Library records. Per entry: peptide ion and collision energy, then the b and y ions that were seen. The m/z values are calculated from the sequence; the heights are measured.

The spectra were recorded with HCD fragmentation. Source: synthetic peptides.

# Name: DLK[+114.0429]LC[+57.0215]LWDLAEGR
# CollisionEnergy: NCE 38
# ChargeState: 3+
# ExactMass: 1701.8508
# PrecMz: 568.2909
175.119(13.0) (y1+)
229.118(15.0) (b2+)
232.140(35.0) (y2+)
361.183(22.0) (y3+)
432.220(67.0) (y4+)
471.256(29.0) (b3+)
545.304(78.0) (y5+)
584.340(15.0) (b4+)
660.331(100.0) (y6+)
744.371(13.0) (b5+)
846.410(48.0) (y7+)
857.455(12.0) (b6+)
959.495(13.0) (y8+)
1119.525(11.0) (y9+)

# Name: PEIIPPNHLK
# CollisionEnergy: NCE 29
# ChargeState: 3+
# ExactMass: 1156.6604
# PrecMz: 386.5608
147.113(35.0) (y1+)
199.132(3.0) (y3++)
227.103(83.0) (b2+)
260.197(41.0) (y2+)
304.679(2.0) (y5++)
340.187(100.0) (b3+)
353.206(33.0) (y6++)
397.256(15.0) (y3+)
453.271(35.0) (b4+)
511.299(17.0) (y4+)
550.324(7.0) (b5+)
608.352(53.0) (y5+)
705.404(50.0) (y6+)

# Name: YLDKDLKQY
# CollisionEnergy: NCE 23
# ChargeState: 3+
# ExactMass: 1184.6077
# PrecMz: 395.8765
182.081(10.0) (y1+)
277.155(7.0) (b2+)
310.140(4.0) (y2+)
318.155(2.0) (b5++)
392.182(1.0) (b3+)
397.724(9.0) (y6++)
438.235(6.0) (y3+)
455.237(65.0) (y7++)
502.774(11.0) (b8++)
511.779(100.0) (y8++)
551.319(4.0) (y4+)
635.304(2.0) (b5+)
666.346(6.0) (y5+)
748.388(1.0) (b6+)
794.441(2.0) (y6+)
876.483(2.0) (b7+)
909.468(2.0) (y7+)

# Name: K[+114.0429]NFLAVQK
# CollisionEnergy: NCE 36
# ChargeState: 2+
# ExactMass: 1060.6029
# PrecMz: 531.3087
147.113(74.0) (y1+)
275.171(94.0) (y2+)
357.188(24.0) (b2+)
374.240(65.0) (y3+)
445.277(90.0) (y4+)
504.257(32.0) (b3+)
558.361(60.0) (y5+)
617.341(21.0) (b4+)
688.378(62.0) (b5+)
705.429(100.0) (y6+)
787.446(22.0) (b6+)
819.472(80.0) (y7+)

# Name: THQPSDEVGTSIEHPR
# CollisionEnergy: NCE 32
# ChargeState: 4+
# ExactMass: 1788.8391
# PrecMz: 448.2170
175.119(25.0) (y1+)
205.119(4.0) (y3++)
239.114(57.0) (b2+)
269.640(4.0) (y4++)
272.172(65.0) (y2+)
276.132(5.0) (b5++)
326.182(14.0) (y5++)
332.514(1.0) (y9+++)
333.646(4.0) (b6++)
367.172(81.0) (b3+)
369.698(49.0) (y6++)
398.167(4.0) (b7++)
409.231(60.0) (y3+)
420.222(20.0) (y7++)
448.733(69.0) (y8++)
464.225(3.0) (b4+)
498.267(11.0) (y9++)
538.273(100.0) (y4+)
620.302(2.0) (y11++)
651.357(43.0) (y5+)
666.284(22.0) (b6+)
738.389(72.0) (y6+)
795.327(46.0) (b7+)
839.437(7.0) (y7+)
896.458(21.0) (y8+)
995.527(2.0) (y9+)

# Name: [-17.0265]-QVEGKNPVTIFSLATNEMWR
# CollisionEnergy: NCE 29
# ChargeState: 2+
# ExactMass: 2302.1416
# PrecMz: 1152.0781
175.119(18.0) (y1+)
211.108(2.0) (b2+)
340.150(6.0) (b3+)
361.198(9.0) (y2+)
397.172(3.0) (b4+)
492.239(12.0) (y3+)
525.267(47.0) (b5+)
639.310(100.0) (b6+)
735.324(10.0) (y5+)
736.362(9.0) (b7+)
832.927(4.0) (y14++)
835.431(30.0) (b8+)
836.372(27.0) (y6+)
889.948(2.0) (y15++)
907.409(39.0) (y7+)
936.479(12.0) (b9+)
953.996(3.0) (y16++)
982.507(9.0) (y17++)
1020.493(17.0) (y8+)
1047.028(5.0) (y18++)
1049.563(18.0) (b10+)
1107.525(45.0) (y9+)
1196.631(5.0) (b11+)
1254.594(84.0) (y10+)
1283.663(3.0) (b12+)
1367.678(33.0) (y11+)
1396.747(3.0) (b13+)
1468.725(54.0) (y12+)
1567.794(7.0) (y13+)
1568.832(7.0) (b15+)
1664.846(94.0) (y14+)
1778.889(23.0) (y15+)

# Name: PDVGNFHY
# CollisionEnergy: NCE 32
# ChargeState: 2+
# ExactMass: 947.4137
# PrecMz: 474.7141
182.081(7.0) (y1+)
213.087(50.0) (b2+)
312.155(5.0) (b3+)
319.140(100.0) (y2+)
369.177(1.0) (b4+)
384.177(5.0) (b7++)
466.208(12.0) (y3+)
483.220(4.0) (b5+)
580.251(3.0) (y4+)
630.288(8.0) (b6+)
637.273(24.0) (y5+)
736.341(23.0) (y6+)
767.347(1.0) (b7+)
851.368(32.0) (y7+)

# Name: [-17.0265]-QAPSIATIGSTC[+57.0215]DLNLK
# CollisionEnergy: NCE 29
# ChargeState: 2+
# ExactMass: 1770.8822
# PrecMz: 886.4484
147.113(13.0) (y1+)
260.197(12.0) (y2+)
280.129(8.0) (b3+)
367.161(16.0) (b4+)
374.240(10.0) (y3+)
480.245(36.0) (b5+)
487.324(7.0) (y4+)
551.282(25.0) (b6+)
602.351(4.0) (y5+)
652.330(11.0) (b7+)
762.381(6.0) (y6+)
795.414(8.0) (y15++)
822.436(3.0) (b9+)
863.429(11.0) (y7+)
950.461(15.0) (y8+)
1007.483(100.0) (y9+)
1120.567(29.0) (y10+)
1221.614(42.0) (y11+)
1292.651(32.0) (y12+)
1625.784(2.0) (b16+)

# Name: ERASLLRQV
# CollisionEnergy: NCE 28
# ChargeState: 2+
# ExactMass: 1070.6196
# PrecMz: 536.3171
118.086(4.0) (y1+)
246.145(5.0) (y2+)
286.151(9.0) (b2+)
357.188(2.0) (b3+)
402.246(5.0) (y3+)
413.748(35.0) (b7++)
444.220(2.0) (b4+)
471.796(100.0) (y8++)
477.778(18.0) (b8++)
515.330(8.0) (y4+)
557.304(8.0) (b5+)
628.414(6.0) (y5+)
670.388(12.0) (b6+)
715.446(12.0) (y6+)
786.483(28.0) (y7+)
826.489(3.0) (b7+)

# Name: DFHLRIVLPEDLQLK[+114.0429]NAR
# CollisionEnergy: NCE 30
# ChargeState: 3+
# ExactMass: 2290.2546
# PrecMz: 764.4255
175.119(13.0) (y1+)
246.156(10.0) (y2+)
263.103(2.0) (b2+)
335.177(10.0) (b5++)
358.214(9.0) (y5++)
360.199(26.0) (y3+)
391.719(25.0) (b6++)
400.162(14.0) (b3+)
422.243(4.0) (y6++)
441.253(56.0) (b7++)
478.785(9.0) (y7++)
497.795(47.0) (b8++)
513.246(4.0) (b4+)
536.299(2.0) (y8++)
546.322(8.0) (b9++)
602.337(57.0) (y4+)
610.843(12.0) (b10++)
649.347(69.0) (y10++)
668.356(50.0) (b11++)
669.347(18.0) (b5+)
705.889(10.0) (y11++)
715.421(75.0) (y5+)
724.898(12.0) (b12++)
782.431(17.0) (b6+)
788.928(17.0) (b13++)
843.480(58.0) (y6+)
845.470(8.0) (b14++)
881.499(47.0) (b7+)
890.015(10.0) (y14++)
946.557(8.0) (y15++)
956.564(20.0) (y7+)
994.583(100.0) (b8+)
1015.087(8.0) (y16++)
1071.591(30.0) (y8+)
1200.633(13.0) (y9+)
1220.679(9.0) (b10+)
1297.686(35.0) (y10+)
1335.706(21.0) (b11+)
1410.770(3.0) (y11+)
1448.790(9.0) (b12+)

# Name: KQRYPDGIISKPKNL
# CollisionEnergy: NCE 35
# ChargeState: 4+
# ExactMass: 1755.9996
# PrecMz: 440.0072
132.102(28.3) (y1+)
236.150(23.9) (y4++)
246.145(15.2) (y2+)
337.193(4.3) (b5++)
343.713(4.3) (y6++)
374.240(17.4) (y3+)
394.706(21.7) (b6++)
400.255(4.3) (y7++)
413.262(2.2) (b3+)
423.217(34.8) (b7++)
471.293(82.6) (y4+)
479.759(100.0) (b8++)
504.628(8.7) (b13+++)
536.301(15.2) (b9++)
543.642(4.3) (y14+++)
576.325(4.3) (b4+)
579.817(8.7) (b10++)
599.388(6.5) (y5+)
643.864(4.3) (b11++)
686.420(28.3) (y6+)
788.405(8.7) (b6+)
799.504(10.9) (y7+)
845.426(17.4) (b7+)
958.510(26.1) (b8+)
1071.595(4.3) (b9+)
1158.627(4.3) (b10+)

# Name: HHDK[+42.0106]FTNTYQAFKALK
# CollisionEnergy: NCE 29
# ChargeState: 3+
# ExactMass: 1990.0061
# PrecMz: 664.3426
147.113(74.0) (y1+)
260.197(14.0) (y2+)
275.125(50.0) (b2+)
280.632(15.0) (b4++)
331.234(14.0) (y3+)
404.690(13.0) (b6++)
459.329(14.0) (y4+)
461.712(15.0) (b7++)
484.782(11.0) (y8++)
512.236(100.0) (b8++)
535.306(11.0) (y9++)
560.258(32.0) (b4+)
606.397(31.0) (y5+)
642.851(14.0) (y11++)
677.434(94.0) (y6+)
693.315(28.0) (b11++)
707.326(54.0) (b5+)
805.493(97.0) (y7+)
808.374(27.0) (b6+)
858.951(13.0) (y14++)
866.416(34.0) (b14++)
922.417(32.0) (b7+)
927.481(29.0) (y15++)
968.556(77.0) (y8+)
1023.464(34.0) (b8+)
1069.604(33.0) (y9+)
1183.647(29.0) (y10+)

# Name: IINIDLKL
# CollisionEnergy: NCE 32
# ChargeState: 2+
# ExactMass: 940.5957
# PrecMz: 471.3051
132.102(13.0) (y1+)
227.175(42.0) (b2+)
260.197(60.0) (y2+)
341.218(18.0) (b3+)
373.281(37.0) (y3+)
488.308(29.0) (y4+)
569.329(7.0) (b5+)
601.392(15.0) (y5+)
715.435(100.0) (y6+)
810.508(4.0) (b7+)
828.519(36.0) (y7+)